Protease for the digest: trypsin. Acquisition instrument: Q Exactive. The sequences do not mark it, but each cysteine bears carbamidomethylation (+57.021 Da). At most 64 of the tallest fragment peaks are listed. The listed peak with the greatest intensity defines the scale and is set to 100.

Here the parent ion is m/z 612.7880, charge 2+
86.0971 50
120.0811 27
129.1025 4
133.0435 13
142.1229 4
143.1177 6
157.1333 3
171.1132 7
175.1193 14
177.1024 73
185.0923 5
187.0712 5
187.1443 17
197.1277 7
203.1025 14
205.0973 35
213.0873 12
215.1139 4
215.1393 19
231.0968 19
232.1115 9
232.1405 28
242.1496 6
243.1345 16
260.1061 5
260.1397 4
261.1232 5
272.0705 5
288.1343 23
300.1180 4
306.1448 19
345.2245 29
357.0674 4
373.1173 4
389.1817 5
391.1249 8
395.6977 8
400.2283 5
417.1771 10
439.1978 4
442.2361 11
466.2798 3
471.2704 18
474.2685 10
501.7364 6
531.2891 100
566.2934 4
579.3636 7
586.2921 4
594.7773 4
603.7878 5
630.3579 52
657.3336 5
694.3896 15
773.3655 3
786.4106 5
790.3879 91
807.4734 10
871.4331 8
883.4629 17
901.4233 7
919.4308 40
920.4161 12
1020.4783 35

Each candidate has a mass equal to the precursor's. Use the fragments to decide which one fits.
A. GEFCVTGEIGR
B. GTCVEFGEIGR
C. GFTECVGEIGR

Choose C, GFTECVGEIGR.

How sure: 99%
Matched peaks:
* 86.10 = imm. L/I
* 120.08 = imm. F
* 133.04 = imm. C(cam)
* 143.12 = IG-28 internal
* 171.11 = IG internal
* 175.12 = y1
* 177.10 = a2
* 187.07 = GE internal
* 203.10 = TE-28 internal
* 205.10 = b2
* 213.09 = TE-18 internal
* 215.11 = y2-17
* 215.14 = EI-28 internal
* 231.10 = TE internal
* 232.11 = CV-28 internal
* 232.14 = y2
* 243.13 = EI internal
* 260.11 = CV internal
* 288.13 = b3-18
* 306.14 = b3
* 345.22 = y3
* 395.70 = y7^2
* 417.18 = b4-18
* 474.27 = y4
* 501.74 = y9-18^2
* 531.29 = y5
* 603.79 = precursor-18^2
* 630.36 = y6
* 773.37 = y7-17
* 790.39 = y7
* 901.42 = y8-18
* 919.43 = y8
* 1020.48 = y9